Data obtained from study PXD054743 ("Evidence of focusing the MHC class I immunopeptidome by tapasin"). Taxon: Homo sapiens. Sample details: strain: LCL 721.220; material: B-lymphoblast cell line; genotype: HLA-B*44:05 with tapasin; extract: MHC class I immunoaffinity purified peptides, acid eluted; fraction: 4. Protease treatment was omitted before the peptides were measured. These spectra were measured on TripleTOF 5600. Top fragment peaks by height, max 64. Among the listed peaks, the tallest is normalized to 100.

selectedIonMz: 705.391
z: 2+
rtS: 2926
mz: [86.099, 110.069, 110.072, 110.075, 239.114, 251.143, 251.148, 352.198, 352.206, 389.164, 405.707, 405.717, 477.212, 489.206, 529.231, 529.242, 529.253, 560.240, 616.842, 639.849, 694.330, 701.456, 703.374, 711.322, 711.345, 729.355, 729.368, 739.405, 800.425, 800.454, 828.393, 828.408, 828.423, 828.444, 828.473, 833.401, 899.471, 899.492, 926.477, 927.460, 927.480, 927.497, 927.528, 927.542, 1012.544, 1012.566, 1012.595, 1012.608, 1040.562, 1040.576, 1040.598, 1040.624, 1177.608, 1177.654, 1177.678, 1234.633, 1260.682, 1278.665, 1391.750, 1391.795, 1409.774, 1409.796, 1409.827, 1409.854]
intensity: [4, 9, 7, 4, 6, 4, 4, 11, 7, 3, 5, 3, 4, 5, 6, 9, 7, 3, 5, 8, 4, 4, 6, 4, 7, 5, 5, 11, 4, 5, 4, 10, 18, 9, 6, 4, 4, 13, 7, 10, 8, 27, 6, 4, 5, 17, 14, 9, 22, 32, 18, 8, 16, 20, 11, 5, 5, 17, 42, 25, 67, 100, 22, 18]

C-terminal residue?
It is leucine or isoleucine (L/I).

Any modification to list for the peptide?
No, none.

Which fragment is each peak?
86.099: imm. L/I; 110.072: imm. H; 352.198: y3-H2O; 405.707: b7-H2O^2; 529.231: b4; 639.849: b11^2; 711.345: b6-H2O; 729.355: b6; 800.425: a7; 828.423: b7; 899.492: a8; 927.497: b8; 1040.576: b9; 1177.654: b10; 1260.682: b11-H2O; 1278.665: b11; 1409.774: p

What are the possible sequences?
REQDLSVVIHTL - confident